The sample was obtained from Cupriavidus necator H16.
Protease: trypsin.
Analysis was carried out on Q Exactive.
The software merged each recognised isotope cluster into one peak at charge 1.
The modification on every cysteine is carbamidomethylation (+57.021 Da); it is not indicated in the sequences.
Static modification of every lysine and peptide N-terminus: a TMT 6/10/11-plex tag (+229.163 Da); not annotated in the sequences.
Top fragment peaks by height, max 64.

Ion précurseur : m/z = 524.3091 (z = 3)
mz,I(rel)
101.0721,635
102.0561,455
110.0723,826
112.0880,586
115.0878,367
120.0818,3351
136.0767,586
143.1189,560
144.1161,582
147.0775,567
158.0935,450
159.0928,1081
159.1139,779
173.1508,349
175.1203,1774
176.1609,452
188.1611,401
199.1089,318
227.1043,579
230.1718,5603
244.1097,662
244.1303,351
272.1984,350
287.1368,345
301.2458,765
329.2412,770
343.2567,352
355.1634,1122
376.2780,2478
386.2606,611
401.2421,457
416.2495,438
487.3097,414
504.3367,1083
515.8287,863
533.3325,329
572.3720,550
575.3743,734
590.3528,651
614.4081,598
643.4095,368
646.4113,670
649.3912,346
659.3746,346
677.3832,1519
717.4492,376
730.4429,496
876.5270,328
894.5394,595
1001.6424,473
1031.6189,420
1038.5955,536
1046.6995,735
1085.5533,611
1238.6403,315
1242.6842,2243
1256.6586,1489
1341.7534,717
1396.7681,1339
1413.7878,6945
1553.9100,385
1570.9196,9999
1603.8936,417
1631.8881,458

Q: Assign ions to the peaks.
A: 175.1203 is y1, 894.5394 is y6, 1038.5955 is y8, 1242.6842 is y10, 329.2412 is b1, 386.2606 is b2, 533.3325 is b3, 590.3528 is b4, 677.3832 is b5, 158.0935 is y1-NH3, 572.3720 is y3-NH3, 643.4095 is y4-NH3, 730.4429 is y5-NH3, 876.5270 is y6-H2O, 659.3746 is b5-H2O, 301.2458 is a1, 649.3912 is a5, 1570.9196 is precursor, 112.0880 is immonium R-NH3, 120.0818 is immonium F, 230.1718 is cleaved tag

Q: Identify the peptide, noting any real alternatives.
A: VGFGSFSAGKR (confidence 0.99)

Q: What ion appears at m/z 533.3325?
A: The m/z 533.3325 peak is b3, meaning the first 3 residues (VGF), charge 1+.

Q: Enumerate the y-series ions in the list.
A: y1, y6, y8 and y10.